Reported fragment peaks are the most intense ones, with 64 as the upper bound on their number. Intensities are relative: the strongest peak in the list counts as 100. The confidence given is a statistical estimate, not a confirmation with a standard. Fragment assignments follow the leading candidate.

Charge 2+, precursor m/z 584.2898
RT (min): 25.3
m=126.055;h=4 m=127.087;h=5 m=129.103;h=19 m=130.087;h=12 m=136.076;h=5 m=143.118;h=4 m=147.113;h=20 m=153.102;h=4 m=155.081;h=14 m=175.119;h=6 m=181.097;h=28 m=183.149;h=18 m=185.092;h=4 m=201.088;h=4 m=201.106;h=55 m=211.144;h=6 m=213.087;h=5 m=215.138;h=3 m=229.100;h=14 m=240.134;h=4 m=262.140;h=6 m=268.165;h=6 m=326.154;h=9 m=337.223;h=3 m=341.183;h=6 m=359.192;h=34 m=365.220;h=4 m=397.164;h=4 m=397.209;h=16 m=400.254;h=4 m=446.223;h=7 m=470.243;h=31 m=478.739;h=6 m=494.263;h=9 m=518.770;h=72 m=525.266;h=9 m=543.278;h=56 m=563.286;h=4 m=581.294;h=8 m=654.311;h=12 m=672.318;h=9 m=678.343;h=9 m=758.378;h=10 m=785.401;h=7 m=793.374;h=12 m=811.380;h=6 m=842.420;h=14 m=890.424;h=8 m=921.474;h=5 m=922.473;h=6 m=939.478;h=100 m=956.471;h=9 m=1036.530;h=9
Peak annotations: {"147.113": "y(1)", "262.140": "y(2)", "359.192": "y(3)", "446.223": "y(4)", "543.278": "y(5)", "672.318": "y(6)", "785.401": "y(7)", "842.420": "y(8)", "939.478": "y(9)", "470.243": "y(9)++", "1036.530": "y(10)", "518.770": "y(10)++", "229.100": "b(2)", "326.154": "b(3)", "129.103": "y(1)-H2O", "130.087": "y(1)-NH3", "341.183": "y(3)-H2O", "525.266": "y(5)-H2O", "654.311": "y(6)-H2O", "921.474": "y(9)-H2O", "201.106": "a(2)", "127.087": "internal PG-CO", "155.081": "internal PG", "185.092": "internal PS", "213.087": "internal PD", "268.165": "internal PGI", "365.220": "internal PPGI", "397.209": "internal PGIE", "494.263": "internal PPGIE", "581.294": "internal PGIEPS", "922.473": "y(9)-H2O 13C"}
Shortlist:
#1 MPPGIEPSPDK (high)
Modified residues: none | Molecular formula: C51H82N12O17S | Monoisotopic mass: 1166.5642 Da | Explained intensity: 78% | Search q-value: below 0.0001 | Observed mass: 1166.565 Da | Termini: one end was not made by the enzyme | Residues the ladder does not order: none

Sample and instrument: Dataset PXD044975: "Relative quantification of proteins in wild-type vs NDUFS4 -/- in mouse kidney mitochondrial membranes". The sample comes from Mus musculus. Recorded for this sample: material: kidney mitochondrial membranes; genotype: Ndufs4 knockout (-/-); health: Leigh syndrome model; time: age 4-5 weeks. Enzymatic digestion was performed using trypsin. The instrument in this experiment was Q Exactive HF; ions were fragmented by HCD.